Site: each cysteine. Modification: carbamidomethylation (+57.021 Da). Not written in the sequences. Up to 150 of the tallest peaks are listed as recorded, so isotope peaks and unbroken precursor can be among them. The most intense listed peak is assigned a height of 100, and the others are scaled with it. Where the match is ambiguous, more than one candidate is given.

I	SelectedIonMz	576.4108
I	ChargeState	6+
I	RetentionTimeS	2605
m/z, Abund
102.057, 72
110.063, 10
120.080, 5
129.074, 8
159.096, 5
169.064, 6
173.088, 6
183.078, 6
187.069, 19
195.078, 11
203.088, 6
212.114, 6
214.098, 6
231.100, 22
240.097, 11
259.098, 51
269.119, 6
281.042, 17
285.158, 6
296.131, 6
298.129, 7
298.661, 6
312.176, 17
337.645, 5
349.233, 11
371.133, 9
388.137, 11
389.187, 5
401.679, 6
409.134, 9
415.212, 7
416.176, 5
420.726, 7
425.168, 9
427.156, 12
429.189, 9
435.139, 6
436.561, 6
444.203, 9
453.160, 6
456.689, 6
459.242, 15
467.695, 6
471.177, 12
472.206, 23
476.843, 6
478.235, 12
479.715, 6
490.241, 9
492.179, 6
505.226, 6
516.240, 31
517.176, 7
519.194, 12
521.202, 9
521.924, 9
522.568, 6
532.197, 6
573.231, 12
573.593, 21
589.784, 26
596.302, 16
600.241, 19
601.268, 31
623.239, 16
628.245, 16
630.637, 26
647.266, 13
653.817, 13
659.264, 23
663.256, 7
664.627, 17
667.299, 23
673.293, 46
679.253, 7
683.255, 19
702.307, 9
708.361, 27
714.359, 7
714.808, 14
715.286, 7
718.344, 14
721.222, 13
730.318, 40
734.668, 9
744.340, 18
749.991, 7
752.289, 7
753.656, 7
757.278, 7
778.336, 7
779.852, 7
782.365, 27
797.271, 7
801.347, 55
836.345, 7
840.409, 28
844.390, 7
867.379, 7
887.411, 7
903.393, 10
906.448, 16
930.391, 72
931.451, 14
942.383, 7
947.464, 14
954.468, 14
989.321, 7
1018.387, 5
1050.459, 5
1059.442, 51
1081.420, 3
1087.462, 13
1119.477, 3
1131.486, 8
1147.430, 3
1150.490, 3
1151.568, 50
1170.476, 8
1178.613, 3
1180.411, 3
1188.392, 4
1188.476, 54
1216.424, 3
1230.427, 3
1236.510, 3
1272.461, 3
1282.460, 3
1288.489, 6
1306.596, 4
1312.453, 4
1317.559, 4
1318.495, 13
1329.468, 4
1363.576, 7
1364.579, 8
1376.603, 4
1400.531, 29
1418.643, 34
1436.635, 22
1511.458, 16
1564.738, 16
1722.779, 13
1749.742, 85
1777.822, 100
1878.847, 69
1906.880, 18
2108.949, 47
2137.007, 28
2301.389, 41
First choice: [+28.0313]-GEREEEAEEEETEEGEQEQSHNPFHFHR - 0.40
Measured neutral mass: 3452.421 Da
Annotation:
m/z 120.080: imm(F)
m/z 298.661: y4^2+
m/z 312.176: y2
m/z 459.242: y3
m/z 479.715: b8^2+
m/z 589.784: y9^2+
m/z 596.302: y4
m/z 600.241: b10-17^2+
m/z 653.817: y10^2+
m/z 715.286: b12-17^2+
m/z 718.344: y11^2+
m/z 782.365: y12^2+
m/z 942.383: y23^3+
m/z 954.468: y7
m/z 1087.462: b9
m/z 1119.477: y18^2+
m/z 1306.596: y10
m/z 1418.643: y11-17
m/z 1878.847: y15
m/z 2108.949: y17

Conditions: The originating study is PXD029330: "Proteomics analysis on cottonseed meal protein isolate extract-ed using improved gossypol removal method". Sample source (organism): Gossypium hirsutum. Conditions of this sample: material: cottonseed meal protein isolate; treatment: gossypol removal (phosphoric acid in ethanol). For digestion, trypsin was used. Tandem mass spectra were obtained on TripleTOF 6600.